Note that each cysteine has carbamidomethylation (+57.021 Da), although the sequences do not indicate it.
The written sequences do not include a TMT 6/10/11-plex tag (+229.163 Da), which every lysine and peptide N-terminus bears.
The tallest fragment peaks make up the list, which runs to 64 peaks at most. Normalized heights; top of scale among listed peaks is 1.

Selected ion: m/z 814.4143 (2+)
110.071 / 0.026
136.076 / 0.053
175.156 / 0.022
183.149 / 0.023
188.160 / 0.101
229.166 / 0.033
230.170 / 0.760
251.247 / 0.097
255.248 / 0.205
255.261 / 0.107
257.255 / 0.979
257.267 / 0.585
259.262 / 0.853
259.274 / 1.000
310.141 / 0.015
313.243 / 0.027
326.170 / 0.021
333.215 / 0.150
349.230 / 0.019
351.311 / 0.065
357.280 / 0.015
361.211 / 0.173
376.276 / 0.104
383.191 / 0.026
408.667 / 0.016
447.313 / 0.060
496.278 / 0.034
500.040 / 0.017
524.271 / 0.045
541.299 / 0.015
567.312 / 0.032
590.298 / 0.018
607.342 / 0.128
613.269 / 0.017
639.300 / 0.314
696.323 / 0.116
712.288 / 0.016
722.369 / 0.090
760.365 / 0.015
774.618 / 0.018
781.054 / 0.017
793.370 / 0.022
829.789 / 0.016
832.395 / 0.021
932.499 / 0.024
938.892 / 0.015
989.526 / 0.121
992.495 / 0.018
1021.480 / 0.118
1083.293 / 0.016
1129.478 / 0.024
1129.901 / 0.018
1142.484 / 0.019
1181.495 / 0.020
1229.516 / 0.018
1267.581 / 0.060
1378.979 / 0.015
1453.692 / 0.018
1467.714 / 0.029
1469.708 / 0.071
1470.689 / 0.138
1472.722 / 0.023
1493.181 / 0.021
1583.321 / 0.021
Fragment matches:
230.17	whole tag
639.30	b3
361.21	b1
333.22	a1
607.34	y3
989.53	y7
1021.48	b7
696.32	b4
376.28	y1
722.37	y4
447.31	y2
136.08	immonium Y
524.27	b2
496.28	a2
383.19	internal DGPL
932.50	y6
793.37	b5
326.17	internal PLD
1181.50	b8
Proposed peptide: MYDGPLDCAK (prob. 0.99)
Calculated monoisotopic mass: 1626.8151 Da
Backbone bonds with an ion: 9 of 9
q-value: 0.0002
Protein: Solute carrier family 25 (Mitochondrial carnitine/acylcarnitine transporter), member 20/29 (MGAL_10B029202, A0A8B6DIR2)
Species: Mytilus galloprovincialis
Observed mass: 1626.814 Da
Residues the ladder does not order: none

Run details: The sample under study is from Mytilus galloprovincialis. Conditions of this sample: material: oocytes; multiplexed conditions: seawater control, DMSO 1.5 M, ethylene glycol 1.5 M, each cryoprotectant with flash freezing or monitored slow freezing; fraction: 3. Proteins were digested with trypsin. The spectra were recorded on LTQ Orbitrap Elite.